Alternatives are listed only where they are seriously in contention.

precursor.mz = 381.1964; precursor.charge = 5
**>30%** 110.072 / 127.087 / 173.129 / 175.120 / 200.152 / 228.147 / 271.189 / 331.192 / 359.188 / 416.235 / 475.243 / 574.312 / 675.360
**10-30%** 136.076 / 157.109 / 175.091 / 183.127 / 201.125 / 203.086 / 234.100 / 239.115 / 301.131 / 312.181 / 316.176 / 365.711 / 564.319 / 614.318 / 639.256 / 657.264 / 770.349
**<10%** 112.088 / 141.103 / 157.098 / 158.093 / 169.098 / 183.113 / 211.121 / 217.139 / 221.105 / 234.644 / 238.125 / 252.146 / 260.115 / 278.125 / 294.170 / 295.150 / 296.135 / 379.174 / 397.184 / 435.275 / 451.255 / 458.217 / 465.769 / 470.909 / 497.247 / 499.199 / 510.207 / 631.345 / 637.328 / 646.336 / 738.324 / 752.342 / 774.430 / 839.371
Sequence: AMLGTHTMEVTVYHRR 98%
Modifications: none
Elemental formula: C81H132N26O23S2
Intensity explained: 30%
Bonds covered: 8 of 15
Taxon: Homo sapiens
Order taken from the database: A1-M2, L3-H6, T7-E9, H14-R15
Peaks accounted for: imm(H) = 110.072, imm(R-NH3) = 112.088, imm(Y) = 136.076, y1-H2O = 157.109, y1-NH3 = 158.093, a2 = 175.091, y1 = 175.120, b2 = 203.086, y4^3 = 211.121, y3^2 = 234.644, internal GTH-H2O = 278.125, internal GTH = 296.135, y4^2 = 316.176, y5^2 = 365.711, internal GTHT = 397.184, y6^2 = 416.235, y3-NH3 = 451.255, y7^2 = 465.769, internal HTME = 499.199, y4-NH3 = 614.318, y4 = 631.345, y10-H2O^2 = 637.328, y10^2 = 646.336

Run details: Species sampled: Homo sapiens. The digesting enzyme was trypsin. The technique used to fragment the peptides was HCD.